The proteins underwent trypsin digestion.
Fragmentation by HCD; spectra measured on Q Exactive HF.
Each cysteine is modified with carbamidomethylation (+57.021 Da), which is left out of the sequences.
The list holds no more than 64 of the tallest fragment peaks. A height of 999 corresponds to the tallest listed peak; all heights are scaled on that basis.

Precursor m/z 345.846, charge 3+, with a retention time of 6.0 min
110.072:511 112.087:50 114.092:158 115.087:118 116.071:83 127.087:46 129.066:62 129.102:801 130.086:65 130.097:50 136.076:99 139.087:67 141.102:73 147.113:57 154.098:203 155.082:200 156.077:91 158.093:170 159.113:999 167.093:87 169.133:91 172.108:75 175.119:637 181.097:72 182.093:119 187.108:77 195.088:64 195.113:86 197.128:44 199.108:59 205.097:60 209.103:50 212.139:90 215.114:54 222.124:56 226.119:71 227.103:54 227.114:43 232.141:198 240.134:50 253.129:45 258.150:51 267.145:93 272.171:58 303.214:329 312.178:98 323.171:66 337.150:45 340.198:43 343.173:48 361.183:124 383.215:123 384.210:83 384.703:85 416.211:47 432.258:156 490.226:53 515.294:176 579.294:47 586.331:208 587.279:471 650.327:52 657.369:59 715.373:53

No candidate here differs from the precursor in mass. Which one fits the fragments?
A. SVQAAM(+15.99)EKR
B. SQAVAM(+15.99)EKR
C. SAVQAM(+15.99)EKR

A, that is, SVQAAM(+15.99)EKR. Matches among the b and y ions: 7 for A, 5 for B and 5 for C.

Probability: 99%
Assignments: Imm-R-NH3 = 112.087, y1-NH3 = 158.093, a2 = 159.113, y1 = 175.119, b2 = 187.108, y2 = 303.214, y6^2 = 361.183, y7-H2O^2 = 416.211, y3 = 432.258, y4-CH4SO = 515.294, y4 = 579.294, y5-CH4SO = 586.331, y5 = 650.327, y6-CH4SO = 657.369